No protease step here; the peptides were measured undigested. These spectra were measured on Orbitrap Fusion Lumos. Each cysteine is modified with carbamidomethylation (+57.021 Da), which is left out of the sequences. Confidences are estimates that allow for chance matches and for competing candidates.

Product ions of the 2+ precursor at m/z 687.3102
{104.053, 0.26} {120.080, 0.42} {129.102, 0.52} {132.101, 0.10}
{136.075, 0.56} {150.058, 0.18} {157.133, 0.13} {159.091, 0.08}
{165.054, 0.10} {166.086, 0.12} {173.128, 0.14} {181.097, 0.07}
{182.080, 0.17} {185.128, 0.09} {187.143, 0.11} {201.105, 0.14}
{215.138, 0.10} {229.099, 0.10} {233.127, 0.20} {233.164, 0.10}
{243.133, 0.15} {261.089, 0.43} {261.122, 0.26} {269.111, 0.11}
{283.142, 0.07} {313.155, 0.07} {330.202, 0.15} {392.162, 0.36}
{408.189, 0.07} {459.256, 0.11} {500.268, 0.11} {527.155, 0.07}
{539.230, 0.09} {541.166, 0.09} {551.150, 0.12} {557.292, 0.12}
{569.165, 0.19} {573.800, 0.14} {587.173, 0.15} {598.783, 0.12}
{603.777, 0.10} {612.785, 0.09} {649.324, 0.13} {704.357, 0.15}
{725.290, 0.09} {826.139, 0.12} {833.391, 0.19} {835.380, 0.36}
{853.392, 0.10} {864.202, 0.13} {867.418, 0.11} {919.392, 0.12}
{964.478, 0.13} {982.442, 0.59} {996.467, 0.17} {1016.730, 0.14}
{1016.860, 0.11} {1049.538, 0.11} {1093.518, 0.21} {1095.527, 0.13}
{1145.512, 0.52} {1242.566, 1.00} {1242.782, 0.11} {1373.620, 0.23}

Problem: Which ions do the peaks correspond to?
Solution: 150.058 y1 +M | 649.324 y5 | 835.380 y7 +GE | 1145.512 y9 +YF | 1242.566 y10 +P | 229.099 b2 +MP | 392.162 b3 +Y | 539.230 b4 +F | 725.290 b6 +GE | 853.392 b7 +K | 982.442 b8 +E | 1095.527 b9 +I | 612.785 b10 2+ +E | 261.089 y2-H2O | 603.777 b10-H2O 2+ | 201.105 a2 | 215.138 int. EI-CO | 233.127 int. PY-CO | 243.133 int. EI | 261.122 int. PY | 408.189 int. PYF | 500.268 int. EKEI | 104.053 imm M | 120.080 imm F | 136.075 imm Y

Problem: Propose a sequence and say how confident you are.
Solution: MPYFGEKEIEM - 0.99

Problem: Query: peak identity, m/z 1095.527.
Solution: What appears at m/z 1095.527 is b9, namely the first 9 residues (MPYFGEKEI), charge 1+.